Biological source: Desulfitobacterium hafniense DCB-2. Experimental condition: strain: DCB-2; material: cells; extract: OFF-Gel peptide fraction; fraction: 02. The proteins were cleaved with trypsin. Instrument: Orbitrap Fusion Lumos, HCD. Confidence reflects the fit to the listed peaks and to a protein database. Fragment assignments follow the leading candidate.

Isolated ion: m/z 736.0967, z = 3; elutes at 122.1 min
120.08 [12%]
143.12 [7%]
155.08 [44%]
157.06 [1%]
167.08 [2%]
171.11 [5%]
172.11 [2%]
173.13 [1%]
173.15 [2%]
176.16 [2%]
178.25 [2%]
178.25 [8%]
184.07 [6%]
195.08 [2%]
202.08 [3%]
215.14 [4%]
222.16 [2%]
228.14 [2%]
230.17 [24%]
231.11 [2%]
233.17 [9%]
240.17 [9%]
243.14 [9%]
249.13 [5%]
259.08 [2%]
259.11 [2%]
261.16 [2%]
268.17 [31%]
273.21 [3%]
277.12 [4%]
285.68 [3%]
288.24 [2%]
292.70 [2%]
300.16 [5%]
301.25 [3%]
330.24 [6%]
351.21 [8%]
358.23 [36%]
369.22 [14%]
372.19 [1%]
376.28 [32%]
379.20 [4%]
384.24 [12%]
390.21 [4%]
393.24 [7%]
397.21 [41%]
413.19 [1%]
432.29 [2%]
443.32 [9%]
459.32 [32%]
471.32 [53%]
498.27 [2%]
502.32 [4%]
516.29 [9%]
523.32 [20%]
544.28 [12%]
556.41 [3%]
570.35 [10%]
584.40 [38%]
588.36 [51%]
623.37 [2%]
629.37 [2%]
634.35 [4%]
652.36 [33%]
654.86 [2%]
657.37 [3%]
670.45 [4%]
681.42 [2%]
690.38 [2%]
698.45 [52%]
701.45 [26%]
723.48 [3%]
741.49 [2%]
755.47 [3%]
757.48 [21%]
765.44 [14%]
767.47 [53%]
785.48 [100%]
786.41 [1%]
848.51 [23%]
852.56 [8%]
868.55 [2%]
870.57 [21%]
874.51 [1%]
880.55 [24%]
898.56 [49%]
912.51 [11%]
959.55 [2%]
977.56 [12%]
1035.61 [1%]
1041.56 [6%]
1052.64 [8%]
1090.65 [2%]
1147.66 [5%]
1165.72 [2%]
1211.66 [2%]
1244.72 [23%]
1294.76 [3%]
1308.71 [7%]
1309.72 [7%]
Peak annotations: 376.28 -> y1 +K[TMT6plex]; 523.32 -> y2 +M[Oxidation]; 652.36 -> y3 +E; 765.44 -> y4 +I; 912.51 -> y5 +F; 1041.56 -> y6 +E; 1211.66 -> y8 +GL; 1308.71 -> y9 +P; 654.86 -> y9^2+; 358.23 -> b1 +[TMT6plex]-Q; 471.32 -> b2 +I; 584.40 -> b3 +L; 698.45 -> b4 +N; 785.48 -> b5 +S; 898.56 -> b6 +I; 1052.64 -> b8 +PG; 1165.72 -> b9 +L; 1294.76 -> b10 +E; 459.32 -> y2-CH4SO; 588.36 -> y3-CH4SO; 634.35 -> y3-H2O; 701.45 -> y4-CH4SO; 848.51 -> y5-CH4SO; 977.56 -> y6-CH4SO; 1147.66 -> y8-CH4SO; 1244.72 -> y9-CH4SO; 681.42 -> b4-NH3; 767.47 -> b5-H2O; 880.55 -> b6-H2O; 1035.61 -> b8-NH3; 330.24 -> a1; 443.32 -> a2; 556.41 -> a3; 670.45 -> a4; 757.48 -> a5; 870.57 -> a6; 143.12 -> internal GL-CO; 155.08 -> internal PG; 171.11 -> internal GL; 184.07 -> internal NS-H2O; 202.08 -> internal NS; 215.14 -> internal LE-CO; 228.14 -> internal LN; 233.17 -> internal FI-CO; 243.14 -> internal LE; 249.13 -> internal EF-CO; 259.11 -> internal EF-H2O; 261.16 -> internal FI; 268.17 -> internal IPG; 277.12 -> internal EF; 300.16 -> internal GLE; 372.19 -> internal LEF-H2O; 390.21 -> internal LEF; 397.21 -> internal PGLE; 544.28 -> internal PGLEF; 657.37 -> internal PGLEFI; 120.08 -> F immonium; 230.17 -> intact tag; 1309.72 -> y9 M+1
Rank 1: [TMT6plex]-QILNSIPGLEFIEM[Oxidation]K[TMT6plex]
Match confidence: near certain
Molecular formula: C95[13C]8H170N20[15N]2O28S; Monoisotopic mass: 2205.2485 Da; Mass error: +9.0 ppm; Matched intensity: 87%; Cleavages seen: 14 of 14; Protein: Glycolate oxidase iron-sulfur subunit (Dhaf_4517, B8FWM0); Protein positions: 334-348; Species: Desulfitobacterium hafniense; Observed mass: 2205.268 Da; Order not fixed by the main ion series: none